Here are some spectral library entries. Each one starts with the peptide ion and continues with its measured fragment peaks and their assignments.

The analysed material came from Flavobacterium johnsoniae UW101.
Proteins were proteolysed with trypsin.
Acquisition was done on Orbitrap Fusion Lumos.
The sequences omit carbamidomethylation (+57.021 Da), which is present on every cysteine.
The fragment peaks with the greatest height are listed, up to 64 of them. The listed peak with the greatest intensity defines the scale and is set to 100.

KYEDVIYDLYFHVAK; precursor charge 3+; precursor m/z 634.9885
175.602; 12
183.148; 17
201.122; 15 <y2-NH3+>
209.139; 35 <internal HV-CO>
217.134; 13
218.149; 28 <y2+>
233.164; 43
237.133; 39 <internal HV>
245.076; 15 <internal ED>
261.158; 19
265.116; 17
279.096; 41 <internal YD>
285.132; 26 <internal FH>
317.217; 51 <y3+>
344.144; 27 <internal EDV>
384.202; 50 <internal FHV>
385.593; 17
392.179; 29 <internal IYD>
403.197; 25 <b3-H2O+>
408.139; 41 <internal YED>
421.205; 26 <b3+>
423.163; 16
448.195; 78 <internal YFH>
450.937; 15
454.275; 54 <y4+>
457.228; 17 <internal EDVI>
490.227; 38
536.234; 53 <b4+>
542.763; 14
547.265; 28 <internal YFHV>
561.277; 19 <b9-H2O++>
571.317; 38
589.294; 16
601.343; 100 <y5+>
602.339; 42
607.307; 23
617.290; 32 <b5-H2O+>
618.304; 18
648.309; 18
660.347; 31
676.301; 39
720.392; 32 <a6+>
748.385; 98 <b6+>
750.392; 33
764.405; 79 <y6+>
775.373; 22
839.368; 19
877.495; 33 <y7+>
911.445; 30 <b7+>
938.439; 17
992.515; 56 <y8+>
1000.114; 17
1009.461; 22
1026.472; 66 <b8+>
1155.580; 52 <y9+>
1207.500; 17
1404.715; 20
Certainty: 99%

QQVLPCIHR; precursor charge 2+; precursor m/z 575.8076
110.071; 3 <Imm-H>
120.080; 3
128.081; 4
129.065; 4
129.101; 15
130.085; 2
136.075; 5
146.092; 5
147.112; 4
175.118; 14 <y1+>
182.128; 2
183.112; 2
185.164; 2
186.123; 2
200.138; 3
211.118; 6
212.102; 3
215.138; 3
219.079; 3
223.071; 2
234.144; 2
235.107; 2
239.113; 16 <b2-H2O+>
240.097; 24 <b2-NH3+>
249.159; 2
257.123; 8 <b2+>
258.089; 2 <internal PC>
295.150; 2 <y2-NH3+>
311.171; 16
316.233; 5
338.181; 11 <b3-H2O+>
339.165; 24 <b3-NH3+>
341.219; 3 <internal QVL>
341.675; 16 <y5++>
356.191; 6 <b3+>
371.174; 2 <internal LPC>
408.232; 2 <y3-NH3+>
423.270; 2
425.259; 4 <y3+>
451.265; 5 <b4-H2O+>
476.316; 3
558.290; 6
566.804; 24 <prec-H2O++>
585.290; 6 <y4+>
591.333; 2
601.360; 2
622.308; 3
665.316; 7 <y5-NH3+>
682.342; 100 <y5+>
715.406; 5
778.402; 3 <y6-NH3+>
786.441; 5
789.421; 4
795.426; 28 <y6+>
807.428; 2
877.463; 2 <y7-NH3+>
888.490; 2
894.493; 39 <y7+>
909.460; 2
949.505; 6
950.509; 8
1005.523; 2 <y8-NH3+>
1020.543; 6
1021.544; 7
Certainty: 99%

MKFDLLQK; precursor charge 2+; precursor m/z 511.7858
101.070; 4 <Imm-Q>
104.052; 13 <Imm-M>
110.070; 4
120.080; 9 <Imm-F>
129.101; 100 <y1-H2O+>
130.085; 6 <y1-NH3+>
136.074; 5
147.112; 9 <y1+>
175.117; 3
200.139; 1
212.138; 2
215.120; 4
227.174; 2 <internal LL>
229.117; 3 <internal DL>
231.147; 1
233.163; 3
235.118; 2
239.149; 3
240.133; 5
242.148; 4 <internal LQ>
243.115; 3 <b2-NH3+>
257.159; 9 <y2-H2O+>
258.143; 16 <y2-NH3+>
260.141; 7 <b2+>
263.101; 4 <internal FD>
275.170; 13 <y2+>
304.164; 3
342.200; 4 <internal DLL>
353.217; 2
373.186; 2
376.185; 19 <internal FDL>
388.253; 8 <y3+>
389.200; 1 <b3-H2O+>
391.194; 2 <internal KFD>
407.209; 5 <b3+>
413.223; 3
437.753; 4 <y7-NH3++>
446.266; 10 <y7++>
461.273; 3
470.260; 2 <internal DLLQ>
473.161; 1
484.309; 2 <y4-NH3+>
489.267; 6 <internal FDLL>
501.336; 13 <y4+>
504.242; 1
504.279; 2 <internal KFDL>
506.294; 1
522.237; 2 <b4+>
526.307; 5
532.271; 1
589.368; 2
616.362; 12 <y5+>
617.316; 2
635.316; 3 <b5+>
639.391; 3
650.359; 3
745.422; 4 <y6-H2O+>
746.406; 5 <y6-NH3+>
748.400; 3 <b6+>
763.430; 53 <y6+>
854.419; 1
874.494; 2 <y7-NH3+>
891.524; 12 <y7+>
916.307; 1
Certainty: 99%